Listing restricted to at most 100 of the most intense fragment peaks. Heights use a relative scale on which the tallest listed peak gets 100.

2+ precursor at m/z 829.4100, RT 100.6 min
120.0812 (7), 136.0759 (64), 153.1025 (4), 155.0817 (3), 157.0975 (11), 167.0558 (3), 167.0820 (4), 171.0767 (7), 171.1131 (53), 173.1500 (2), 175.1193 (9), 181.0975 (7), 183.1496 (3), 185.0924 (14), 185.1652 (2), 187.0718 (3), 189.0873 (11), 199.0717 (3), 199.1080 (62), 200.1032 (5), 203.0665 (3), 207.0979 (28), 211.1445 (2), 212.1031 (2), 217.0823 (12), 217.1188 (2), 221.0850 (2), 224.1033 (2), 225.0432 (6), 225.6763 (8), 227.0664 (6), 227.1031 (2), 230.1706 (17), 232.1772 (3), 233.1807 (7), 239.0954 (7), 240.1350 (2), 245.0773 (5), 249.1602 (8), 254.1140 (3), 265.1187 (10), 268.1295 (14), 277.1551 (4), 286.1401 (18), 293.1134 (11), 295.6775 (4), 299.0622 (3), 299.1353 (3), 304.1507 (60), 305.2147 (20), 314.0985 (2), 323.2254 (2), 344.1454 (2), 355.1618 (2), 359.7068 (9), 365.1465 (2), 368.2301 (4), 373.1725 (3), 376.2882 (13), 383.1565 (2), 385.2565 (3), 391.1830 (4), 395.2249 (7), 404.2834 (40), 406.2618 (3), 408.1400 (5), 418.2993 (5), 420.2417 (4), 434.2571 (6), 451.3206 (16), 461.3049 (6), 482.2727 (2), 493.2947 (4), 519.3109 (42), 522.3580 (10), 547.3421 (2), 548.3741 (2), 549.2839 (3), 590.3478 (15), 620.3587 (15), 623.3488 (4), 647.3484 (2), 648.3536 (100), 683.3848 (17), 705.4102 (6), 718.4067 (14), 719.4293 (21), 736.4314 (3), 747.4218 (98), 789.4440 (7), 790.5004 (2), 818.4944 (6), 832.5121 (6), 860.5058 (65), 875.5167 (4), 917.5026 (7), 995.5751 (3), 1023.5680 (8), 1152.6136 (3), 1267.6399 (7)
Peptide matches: {"[TMTpro]-VDEVLYEDSPTS": 0.99}
Modifications: a TMTpro tag on the N-terminus | Chemical formula: C66[13C]7H113N13[15N]2O28 | Precursor mass error: -0.0 ppm | Explained intensity: 73% | Bond coverage: 10 of 11 | From protein: 5-formyltetrahydrofolate cyclo-ligase (Mthfs, A6I201) | Protein positions: 192-203 | Measured neutral mass: 1656.805 Da
Peak labels:
| m/z | ion |
|---|---|
| 136.0759 | imm(Y) |
| 157.0975 | internal SP-CO |
| 167.0820 | internal SP-H2O |
| 171.1131 | internal PT-CO |
| 181.0975 | internal PT-H2O |
| 185.0924 | internal SP |
| 189.0873 | y2-H2O |
| 199.1080 | internal PT |
| 203.0665 | internal DS |
| 207.0979 | y2 |
| 217.0823 | internal DE-CO |
| 227.0664 | internal DE-H2O |
| 245.0773 | internal DE |
| 249.1602 | internal LY-CO |
| 265.1187 | internal YE-CO |
| 277.1551 | internal LY |
| 286.1401 | y3-H2O |
| 293.1134 | internal YE |
| 304.1507 | y3 |
| 305.2147 | whole tag |
| 344.1454 | internal DEV |
| 373.1725 | y4-H2O |
| 376.2882 | a1 |
| 391.1830 | y4 |
| 404.2834 | b1 |
| 408.1400 | internal YED |
| 519.3109 | b2 |
| 620.3587 | a3 |
| 648.3536 | b3 |
| 719.4293 | a4 |
| 747.4218 | b4 |
| 832.5121 | a5 |
| 860.5058 | b5 |
| 995.5751 | a6 |
| 1023.5680 | b6 |
| 1152.6136 | b7 |
| 1267.6399 | b8 |

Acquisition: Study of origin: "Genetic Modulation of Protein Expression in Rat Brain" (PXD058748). The sample material stems from Rattus norvegicus. Sample details: material: whole brain. The peptides come from proteins digested with trypsin. Instrument: Orbitrap Fusion; fragmentation: HCD.